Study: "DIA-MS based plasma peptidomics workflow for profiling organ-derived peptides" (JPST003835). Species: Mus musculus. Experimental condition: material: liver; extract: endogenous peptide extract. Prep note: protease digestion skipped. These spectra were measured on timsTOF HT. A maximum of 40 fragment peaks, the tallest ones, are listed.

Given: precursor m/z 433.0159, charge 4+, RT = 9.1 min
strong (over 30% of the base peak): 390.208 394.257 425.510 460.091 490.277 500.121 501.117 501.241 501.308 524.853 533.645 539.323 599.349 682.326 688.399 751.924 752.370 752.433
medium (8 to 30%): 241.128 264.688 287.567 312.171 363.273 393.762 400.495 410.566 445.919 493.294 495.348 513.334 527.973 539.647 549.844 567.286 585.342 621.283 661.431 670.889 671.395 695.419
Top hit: LLQKRLPKAYQTRN, probable, 90%
Mass error: +10.8 ppm
Explained intensity: 22%
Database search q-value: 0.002
Protein: Bifunctional coenzyme A synthase (Coasy, Q9DBL7)
Protein positions: 550-563
Taxon: Mus musculus
Interpreted peaks: 539.323 y13^3+, 390.208 y3, 751.924 y12^2+, 752.370 y6, 524.853 b9^2+, 501.241 y4-NH3